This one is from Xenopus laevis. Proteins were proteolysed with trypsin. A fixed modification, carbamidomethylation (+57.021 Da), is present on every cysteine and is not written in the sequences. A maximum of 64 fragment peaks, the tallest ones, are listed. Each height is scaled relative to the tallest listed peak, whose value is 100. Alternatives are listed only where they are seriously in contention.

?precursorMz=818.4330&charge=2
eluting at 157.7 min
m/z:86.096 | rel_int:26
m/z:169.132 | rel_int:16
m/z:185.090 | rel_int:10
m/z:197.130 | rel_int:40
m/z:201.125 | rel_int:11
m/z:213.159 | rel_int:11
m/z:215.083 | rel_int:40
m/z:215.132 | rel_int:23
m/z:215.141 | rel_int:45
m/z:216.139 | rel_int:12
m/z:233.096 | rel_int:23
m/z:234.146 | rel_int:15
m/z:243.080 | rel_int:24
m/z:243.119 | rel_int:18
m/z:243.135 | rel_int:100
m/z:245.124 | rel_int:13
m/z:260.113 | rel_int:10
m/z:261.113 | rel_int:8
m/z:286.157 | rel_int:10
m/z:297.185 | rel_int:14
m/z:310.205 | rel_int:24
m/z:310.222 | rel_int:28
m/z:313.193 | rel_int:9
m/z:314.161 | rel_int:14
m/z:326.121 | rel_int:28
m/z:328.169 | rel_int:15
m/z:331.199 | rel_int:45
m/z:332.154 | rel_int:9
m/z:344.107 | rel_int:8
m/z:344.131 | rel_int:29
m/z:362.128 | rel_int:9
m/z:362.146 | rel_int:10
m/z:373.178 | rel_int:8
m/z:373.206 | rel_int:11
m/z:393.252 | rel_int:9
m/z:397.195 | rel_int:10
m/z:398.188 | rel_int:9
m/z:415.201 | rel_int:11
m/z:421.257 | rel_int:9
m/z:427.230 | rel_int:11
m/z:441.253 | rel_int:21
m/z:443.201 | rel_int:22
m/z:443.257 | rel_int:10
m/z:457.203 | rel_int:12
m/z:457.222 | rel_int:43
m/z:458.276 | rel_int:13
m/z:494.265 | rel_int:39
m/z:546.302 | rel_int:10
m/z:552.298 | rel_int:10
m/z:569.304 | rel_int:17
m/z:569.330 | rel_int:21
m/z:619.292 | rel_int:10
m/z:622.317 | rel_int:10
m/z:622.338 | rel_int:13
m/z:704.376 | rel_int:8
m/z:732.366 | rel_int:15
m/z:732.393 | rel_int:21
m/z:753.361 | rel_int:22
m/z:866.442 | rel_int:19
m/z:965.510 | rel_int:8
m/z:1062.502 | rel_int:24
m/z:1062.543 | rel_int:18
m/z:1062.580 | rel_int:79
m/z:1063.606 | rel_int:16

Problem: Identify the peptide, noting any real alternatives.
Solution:
1) IEMTVPVLMQYPSK (prob. 0.99)

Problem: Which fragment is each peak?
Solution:
* 243.135 = b2
* 1062.580 = y9
* 215.141 = a2
* 331.199 = y3
* 494.265 = y4
* 344.131 = internal EMT-H2O
* 86.096 = immonium L/I
* 753.361 = y6
* 441.253 = internal PVLM
* 866.442 = y7
* 234.146 = y2
* 216.139 = y2-H2O
* 457.203 = b4-H2O
* 362.146 = internal EMT
* 622.317 = y5
* 313.193 = y3-H2O
* 965.510 = y8

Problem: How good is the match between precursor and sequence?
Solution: m/z (calc) = 818.4279; error = +6.3 ppm.

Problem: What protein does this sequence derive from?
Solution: Heme-binding protein 1 (LOC733348, Q3KQ08), residues 102 to 115 (not unique: other genes encoding it, 3).

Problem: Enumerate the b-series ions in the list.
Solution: b2.